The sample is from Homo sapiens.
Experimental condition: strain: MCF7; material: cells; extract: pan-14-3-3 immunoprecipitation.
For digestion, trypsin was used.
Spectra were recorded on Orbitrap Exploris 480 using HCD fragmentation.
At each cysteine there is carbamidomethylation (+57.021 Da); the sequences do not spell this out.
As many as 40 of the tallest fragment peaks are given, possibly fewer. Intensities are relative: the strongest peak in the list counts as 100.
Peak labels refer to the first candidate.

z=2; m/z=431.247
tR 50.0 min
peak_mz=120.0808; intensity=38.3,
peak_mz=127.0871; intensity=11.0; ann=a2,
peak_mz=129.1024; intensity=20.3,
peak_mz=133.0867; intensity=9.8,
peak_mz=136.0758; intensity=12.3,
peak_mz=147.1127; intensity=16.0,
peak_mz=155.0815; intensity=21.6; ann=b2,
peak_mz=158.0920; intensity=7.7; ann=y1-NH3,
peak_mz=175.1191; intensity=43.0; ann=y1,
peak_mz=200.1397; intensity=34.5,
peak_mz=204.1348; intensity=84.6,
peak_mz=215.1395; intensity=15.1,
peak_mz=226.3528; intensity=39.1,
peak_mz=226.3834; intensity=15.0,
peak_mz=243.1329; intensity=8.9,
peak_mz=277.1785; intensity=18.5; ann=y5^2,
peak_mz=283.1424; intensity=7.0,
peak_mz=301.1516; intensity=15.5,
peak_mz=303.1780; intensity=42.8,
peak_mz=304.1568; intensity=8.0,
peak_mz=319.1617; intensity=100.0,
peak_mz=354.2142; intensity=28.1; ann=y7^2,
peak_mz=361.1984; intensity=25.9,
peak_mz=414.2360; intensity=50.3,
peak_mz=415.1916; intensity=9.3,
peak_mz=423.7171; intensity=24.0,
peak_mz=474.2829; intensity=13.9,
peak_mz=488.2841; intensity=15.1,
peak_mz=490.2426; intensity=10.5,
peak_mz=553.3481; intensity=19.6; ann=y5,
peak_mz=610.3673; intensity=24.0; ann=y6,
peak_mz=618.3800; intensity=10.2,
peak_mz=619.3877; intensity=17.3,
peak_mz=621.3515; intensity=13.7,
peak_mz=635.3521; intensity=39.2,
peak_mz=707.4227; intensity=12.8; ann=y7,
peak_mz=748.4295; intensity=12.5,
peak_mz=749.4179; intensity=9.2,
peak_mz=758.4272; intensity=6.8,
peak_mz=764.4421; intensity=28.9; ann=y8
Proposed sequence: PGPGPALPR
Assignment confidence: 90%
Molecular formula: C39H64N12O10
Theoretical neutral mass: 860.4868 Da
Intensity explained: 23%
Bonds covered: 5 of 8
Protein: Uncharacterized protein MISP3 (MISP3, Q96FF7)
Termini: one end was not made by the enzyme